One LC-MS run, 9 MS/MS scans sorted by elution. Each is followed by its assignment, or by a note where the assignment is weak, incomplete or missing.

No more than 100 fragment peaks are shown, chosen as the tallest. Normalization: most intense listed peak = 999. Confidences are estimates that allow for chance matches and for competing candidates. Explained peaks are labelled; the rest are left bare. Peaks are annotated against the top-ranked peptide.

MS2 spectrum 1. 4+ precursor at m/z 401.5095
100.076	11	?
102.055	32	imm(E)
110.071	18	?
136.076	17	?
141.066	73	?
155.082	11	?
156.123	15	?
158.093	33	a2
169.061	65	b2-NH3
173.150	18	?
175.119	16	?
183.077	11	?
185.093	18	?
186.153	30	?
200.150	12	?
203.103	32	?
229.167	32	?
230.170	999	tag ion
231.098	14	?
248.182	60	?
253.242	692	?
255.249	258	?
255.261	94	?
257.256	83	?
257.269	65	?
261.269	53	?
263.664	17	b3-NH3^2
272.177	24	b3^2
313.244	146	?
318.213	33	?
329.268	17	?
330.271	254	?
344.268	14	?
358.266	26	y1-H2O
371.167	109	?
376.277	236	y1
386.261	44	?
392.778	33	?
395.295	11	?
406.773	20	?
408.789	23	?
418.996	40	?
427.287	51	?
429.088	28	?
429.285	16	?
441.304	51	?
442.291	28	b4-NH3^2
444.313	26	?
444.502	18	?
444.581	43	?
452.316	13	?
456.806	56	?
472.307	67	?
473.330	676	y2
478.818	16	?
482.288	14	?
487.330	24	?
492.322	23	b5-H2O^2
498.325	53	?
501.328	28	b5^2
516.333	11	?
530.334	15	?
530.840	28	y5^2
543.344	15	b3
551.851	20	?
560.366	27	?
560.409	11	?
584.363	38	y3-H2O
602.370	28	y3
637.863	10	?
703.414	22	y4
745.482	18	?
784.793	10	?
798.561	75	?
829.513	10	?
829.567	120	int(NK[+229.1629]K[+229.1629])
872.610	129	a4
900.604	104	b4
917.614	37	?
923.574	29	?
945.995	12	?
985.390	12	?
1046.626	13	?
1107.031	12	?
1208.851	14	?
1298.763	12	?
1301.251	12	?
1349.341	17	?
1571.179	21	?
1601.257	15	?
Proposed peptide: ANK[+229.1629]K[+229.1629]TEPK[+229.1629] (high)
Species: Cyprinodon variegatus

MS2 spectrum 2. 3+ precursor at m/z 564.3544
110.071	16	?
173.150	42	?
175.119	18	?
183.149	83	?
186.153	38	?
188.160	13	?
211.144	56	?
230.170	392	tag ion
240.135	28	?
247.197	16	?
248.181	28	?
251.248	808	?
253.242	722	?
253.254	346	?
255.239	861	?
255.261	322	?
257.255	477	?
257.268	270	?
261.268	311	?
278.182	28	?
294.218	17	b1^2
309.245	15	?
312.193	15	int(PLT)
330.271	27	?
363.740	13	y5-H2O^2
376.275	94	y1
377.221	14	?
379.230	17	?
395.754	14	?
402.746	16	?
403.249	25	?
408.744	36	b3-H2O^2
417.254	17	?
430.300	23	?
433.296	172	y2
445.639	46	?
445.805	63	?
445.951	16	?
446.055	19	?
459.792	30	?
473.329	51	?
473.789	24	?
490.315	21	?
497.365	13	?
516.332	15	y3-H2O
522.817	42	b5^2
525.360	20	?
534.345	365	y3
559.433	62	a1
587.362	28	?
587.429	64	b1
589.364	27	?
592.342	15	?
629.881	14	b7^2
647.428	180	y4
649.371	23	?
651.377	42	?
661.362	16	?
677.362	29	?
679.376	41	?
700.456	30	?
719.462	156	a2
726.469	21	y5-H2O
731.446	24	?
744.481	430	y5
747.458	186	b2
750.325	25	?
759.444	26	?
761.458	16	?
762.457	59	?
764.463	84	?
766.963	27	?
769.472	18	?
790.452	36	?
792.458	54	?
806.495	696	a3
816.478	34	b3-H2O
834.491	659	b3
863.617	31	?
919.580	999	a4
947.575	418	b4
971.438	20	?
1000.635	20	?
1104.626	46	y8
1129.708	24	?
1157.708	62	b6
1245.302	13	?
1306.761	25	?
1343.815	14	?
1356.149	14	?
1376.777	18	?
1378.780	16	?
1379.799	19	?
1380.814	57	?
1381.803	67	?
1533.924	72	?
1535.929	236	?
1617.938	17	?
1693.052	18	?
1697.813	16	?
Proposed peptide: [+229.1629]-K[+229.1629]C[+57.0215]SLPLTGK[+229.1629] (high)
Specificity: one end was not made by the enzyme

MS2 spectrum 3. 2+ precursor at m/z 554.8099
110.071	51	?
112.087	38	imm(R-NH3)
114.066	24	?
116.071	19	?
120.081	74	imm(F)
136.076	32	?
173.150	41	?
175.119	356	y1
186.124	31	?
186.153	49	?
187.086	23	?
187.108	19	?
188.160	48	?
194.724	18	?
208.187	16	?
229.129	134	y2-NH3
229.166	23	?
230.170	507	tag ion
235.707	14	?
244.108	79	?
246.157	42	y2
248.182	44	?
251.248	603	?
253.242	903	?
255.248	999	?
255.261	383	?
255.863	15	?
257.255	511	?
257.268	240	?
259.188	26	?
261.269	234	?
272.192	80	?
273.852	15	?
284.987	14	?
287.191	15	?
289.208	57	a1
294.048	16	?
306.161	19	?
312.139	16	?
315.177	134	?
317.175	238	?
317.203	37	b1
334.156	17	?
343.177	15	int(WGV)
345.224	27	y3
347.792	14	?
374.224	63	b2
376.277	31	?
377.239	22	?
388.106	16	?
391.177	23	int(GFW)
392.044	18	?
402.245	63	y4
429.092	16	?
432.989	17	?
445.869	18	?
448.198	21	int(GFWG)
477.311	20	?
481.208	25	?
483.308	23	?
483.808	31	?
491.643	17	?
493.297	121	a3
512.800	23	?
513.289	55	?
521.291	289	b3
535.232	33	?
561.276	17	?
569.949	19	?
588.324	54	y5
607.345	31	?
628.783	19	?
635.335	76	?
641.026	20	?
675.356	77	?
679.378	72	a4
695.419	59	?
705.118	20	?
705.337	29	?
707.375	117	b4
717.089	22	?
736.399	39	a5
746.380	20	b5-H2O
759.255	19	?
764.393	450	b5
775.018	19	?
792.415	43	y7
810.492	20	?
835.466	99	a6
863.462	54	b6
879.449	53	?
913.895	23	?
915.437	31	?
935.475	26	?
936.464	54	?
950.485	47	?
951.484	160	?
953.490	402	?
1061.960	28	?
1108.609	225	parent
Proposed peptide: [+229.1629]-SGFWGVAR (high)
Specificity: one end was not made by the enzyme

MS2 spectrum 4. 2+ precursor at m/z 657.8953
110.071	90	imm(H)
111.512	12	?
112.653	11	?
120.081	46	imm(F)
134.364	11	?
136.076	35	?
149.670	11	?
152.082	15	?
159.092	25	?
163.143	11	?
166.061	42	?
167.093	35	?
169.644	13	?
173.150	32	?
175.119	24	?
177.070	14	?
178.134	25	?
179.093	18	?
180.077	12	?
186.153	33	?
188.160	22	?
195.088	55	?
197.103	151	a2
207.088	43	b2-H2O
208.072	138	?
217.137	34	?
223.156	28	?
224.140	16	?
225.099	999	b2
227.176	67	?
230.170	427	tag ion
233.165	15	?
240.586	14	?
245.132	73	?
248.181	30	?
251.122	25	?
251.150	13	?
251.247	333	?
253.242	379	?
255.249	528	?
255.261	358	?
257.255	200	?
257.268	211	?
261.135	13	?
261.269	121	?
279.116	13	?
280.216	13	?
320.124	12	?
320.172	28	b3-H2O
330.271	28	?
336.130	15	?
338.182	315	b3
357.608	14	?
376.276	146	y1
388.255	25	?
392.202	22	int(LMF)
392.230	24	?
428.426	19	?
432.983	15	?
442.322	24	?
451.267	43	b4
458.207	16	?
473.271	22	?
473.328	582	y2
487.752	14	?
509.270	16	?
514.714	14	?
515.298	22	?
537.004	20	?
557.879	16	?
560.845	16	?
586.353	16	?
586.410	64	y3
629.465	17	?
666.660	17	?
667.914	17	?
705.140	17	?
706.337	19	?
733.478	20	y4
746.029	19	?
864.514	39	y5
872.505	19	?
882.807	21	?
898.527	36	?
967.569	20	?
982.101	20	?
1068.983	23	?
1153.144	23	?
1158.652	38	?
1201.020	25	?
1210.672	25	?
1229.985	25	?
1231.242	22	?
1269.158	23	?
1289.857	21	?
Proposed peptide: SHILMFLPK[+229.1629] (high)
Species: Cyprinodon variegatus

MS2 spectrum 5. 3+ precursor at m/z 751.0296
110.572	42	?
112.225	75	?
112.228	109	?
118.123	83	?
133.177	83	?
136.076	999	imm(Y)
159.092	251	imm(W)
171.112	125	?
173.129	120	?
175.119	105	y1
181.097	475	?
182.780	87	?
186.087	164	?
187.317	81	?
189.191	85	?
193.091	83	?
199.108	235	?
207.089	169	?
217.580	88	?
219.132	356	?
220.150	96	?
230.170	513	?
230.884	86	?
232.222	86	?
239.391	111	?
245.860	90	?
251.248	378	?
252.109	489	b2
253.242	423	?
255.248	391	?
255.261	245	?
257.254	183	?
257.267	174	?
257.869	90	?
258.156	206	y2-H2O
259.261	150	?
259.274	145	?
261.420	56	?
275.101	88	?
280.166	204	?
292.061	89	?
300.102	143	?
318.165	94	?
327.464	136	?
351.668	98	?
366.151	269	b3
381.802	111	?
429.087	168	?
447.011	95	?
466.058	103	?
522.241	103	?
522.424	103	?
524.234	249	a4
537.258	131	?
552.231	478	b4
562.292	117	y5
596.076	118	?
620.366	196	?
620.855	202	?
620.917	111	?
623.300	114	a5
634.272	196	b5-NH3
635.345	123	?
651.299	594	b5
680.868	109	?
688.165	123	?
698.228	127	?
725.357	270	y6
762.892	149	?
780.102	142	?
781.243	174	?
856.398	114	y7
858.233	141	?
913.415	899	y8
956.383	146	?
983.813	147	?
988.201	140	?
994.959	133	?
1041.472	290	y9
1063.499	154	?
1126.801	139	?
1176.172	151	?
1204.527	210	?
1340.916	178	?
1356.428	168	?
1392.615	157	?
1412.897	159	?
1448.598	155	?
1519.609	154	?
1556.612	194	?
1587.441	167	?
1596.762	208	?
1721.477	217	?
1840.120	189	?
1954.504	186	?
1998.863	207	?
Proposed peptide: HNNWVVPTVYQGMYNATTR (high)
Species: Cyprinodon variegatus

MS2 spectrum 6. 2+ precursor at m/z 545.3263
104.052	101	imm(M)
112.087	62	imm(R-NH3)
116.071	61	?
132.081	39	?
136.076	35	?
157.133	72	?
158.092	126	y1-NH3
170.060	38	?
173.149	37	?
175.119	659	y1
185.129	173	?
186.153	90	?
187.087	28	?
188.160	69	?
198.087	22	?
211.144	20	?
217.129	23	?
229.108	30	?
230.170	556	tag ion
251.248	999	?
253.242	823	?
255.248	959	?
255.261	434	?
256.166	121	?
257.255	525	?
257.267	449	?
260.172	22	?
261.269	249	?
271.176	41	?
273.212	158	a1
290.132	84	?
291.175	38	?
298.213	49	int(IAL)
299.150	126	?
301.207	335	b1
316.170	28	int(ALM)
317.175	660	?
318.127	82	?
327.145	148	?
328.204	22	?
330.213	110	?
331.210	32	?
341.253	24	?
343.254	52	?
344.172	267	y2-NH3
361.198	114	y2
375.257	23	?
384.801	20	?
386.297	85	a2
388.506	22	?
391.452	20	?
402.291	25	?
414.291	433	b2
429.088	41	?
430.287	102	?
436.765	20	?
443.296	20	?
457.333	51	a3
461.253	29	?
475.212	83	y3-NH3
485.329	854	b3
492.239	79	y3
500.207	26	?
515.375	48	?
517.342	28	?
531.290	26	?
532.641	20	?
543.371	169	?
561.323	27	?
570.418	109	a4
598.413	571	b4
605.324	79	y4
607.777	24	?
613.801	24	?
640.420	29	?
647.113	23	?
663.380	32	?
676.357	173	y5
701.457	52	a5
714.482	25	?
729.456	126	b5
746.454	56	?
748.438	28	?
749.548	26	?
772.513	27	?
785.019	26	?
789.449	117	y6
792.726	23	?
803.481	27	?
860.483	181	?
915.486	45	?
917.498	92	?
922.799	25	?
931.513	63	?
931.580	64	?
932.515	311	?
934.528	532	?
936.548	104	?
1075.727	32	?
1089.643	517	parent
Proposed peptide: [+229.1629]-AIALMWR (high)
Species: Cyprinodon variegatus
Specificity: one end was not made by the enzyme

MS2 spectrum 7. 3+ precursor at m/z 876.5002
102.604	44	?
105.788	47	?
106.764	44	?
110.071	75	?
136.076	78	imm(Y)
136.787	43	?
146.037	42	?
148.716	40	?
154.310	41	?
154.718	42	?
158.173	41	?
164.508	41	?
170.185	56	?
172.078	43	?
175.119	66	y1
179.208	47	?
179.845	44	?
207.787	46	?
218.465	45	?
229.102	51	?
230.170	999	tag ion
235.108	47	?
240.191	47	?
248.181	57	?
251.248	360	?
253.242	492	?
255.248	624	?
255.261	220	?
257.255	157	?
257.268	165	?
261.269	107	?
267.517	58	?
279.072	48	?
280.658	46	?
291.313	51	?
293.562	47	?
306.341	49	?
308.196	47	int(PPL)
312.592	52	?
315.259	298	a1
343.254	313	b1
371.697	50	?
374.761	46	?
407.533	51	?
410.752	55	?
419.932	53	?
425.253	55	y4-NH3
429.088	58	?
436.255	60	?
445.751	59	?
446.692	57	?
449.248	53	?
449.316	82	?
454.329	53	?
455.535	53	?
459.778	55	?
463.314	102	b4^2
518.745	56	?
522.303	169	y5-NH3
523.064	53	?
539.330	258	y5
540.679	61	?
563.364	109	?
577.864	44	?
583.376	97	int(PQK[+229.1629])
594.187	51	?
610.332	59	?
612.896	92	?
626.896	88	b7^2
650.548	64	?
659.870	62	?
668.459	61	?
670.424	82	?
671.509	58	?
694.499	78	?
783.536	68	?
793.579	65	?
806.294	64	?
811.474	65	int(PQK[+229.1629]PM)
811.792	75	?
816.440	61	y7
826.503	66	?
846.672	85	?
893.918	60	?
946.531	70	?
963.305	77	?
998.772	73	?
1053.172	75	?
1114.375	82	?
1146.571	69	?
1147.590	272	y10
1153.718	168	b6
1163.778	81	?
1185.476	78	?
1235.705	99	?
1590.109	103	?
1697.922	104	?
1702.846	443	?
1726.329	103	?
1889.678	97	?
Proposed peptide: [+229.1629]-IPQK[+229.1629]PMVVEPFSNYPPLGR (fairly high)
Specificity: one end was not made by the enzyme

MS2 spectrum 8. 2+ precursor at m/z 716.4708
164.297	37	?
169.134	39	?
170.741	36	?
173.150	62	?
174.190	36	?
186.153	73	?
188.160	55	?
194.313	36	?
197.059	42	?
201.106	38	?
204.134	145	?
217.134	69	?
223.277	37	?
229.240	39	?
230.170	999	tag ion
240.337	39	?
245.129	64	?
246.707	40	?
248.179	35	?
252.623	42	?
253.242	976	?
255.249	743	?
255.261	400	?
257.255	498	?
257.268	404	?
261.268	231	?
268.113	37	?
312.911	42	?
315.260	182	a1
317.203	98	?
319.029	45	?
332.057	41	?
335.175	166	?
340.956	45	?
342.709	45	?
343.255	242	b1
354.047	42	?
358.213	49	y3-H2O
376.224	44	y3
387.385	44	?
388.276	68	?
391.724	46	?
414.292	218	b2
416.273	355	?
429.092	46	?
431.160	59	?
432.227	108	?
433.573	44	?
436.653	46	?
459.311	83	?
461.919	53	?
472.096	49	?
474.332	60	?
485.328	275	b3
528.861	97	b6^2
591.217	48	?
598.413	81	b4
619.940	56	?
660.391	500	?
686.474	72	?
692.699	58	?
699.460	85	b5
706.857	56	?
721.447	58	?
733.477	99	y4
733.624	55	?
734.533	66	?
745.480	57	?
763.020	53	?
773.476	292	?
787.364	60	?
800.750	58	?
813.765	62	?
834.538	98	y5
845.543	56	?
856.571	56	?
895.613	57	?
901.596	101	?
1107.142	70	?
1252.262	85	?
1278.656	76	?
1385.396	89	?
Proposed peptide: [+229.1629]-LAALTK[+229.1629]PFL (medium)

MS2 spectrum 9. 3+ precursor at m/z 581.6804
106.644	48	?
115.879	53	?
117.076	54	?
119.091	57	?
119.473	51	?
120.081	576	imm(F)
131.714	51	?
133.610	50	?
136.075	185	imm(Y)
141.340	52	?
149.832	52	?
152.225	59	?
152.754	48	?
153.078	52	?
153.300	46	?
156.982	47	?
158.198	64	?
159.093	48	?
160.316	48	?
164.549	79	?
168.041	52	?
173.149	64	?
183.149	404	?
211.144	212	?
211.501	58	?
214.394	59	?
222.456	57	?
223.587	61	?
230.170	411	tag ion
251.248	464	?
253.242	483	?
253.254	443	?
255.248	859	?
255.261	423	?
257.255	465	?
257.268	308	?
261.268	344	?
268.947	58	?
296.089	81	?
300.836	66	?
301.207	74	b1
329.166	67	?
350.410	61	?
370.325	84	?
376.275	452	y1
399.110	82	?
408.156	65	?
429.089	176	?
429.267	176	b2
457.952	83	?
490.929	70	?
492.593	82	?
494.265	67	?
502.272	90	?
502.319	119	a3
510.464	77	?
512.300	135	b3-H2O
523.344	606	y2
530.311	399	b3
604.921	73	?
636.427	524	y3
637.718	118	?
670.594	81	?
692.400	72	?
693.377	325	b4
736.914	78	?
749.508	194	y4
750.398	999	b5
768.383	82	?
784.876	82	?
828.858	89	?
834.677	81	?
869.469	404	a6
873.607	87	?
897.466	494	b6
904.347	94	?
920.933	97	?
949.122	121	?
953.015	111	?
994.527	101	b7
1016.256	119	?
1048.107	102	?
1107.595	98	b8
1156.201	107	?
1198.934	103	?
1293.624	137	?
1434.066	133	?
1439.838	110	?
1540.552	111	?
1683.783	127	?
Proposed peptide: [+229.1629]-AQTYGFPIIFK[+229.1629] (high)
Specificity: one end was not made by the enzyme

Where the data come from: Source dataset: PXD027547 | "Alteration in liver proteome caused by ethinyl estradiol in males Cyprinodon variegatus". The sample under study is from Cyprinodon variegatus. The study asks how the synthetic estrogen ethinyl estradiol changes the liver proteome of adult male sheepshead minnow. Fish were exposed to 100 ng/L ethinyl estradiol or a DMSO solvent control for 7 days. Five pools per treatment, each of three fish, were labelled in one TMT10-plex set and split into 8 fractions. The sample: run type: fraction series; material: liver; sex: male; TMT mix: 5 ethinyl estradiol 100 ng/L pools and 5 solvent control (DMSO) pools; time: 7 days exposure. Protein digestion was performed with trypsin. Instrument = LTQ Orbitrap Elite.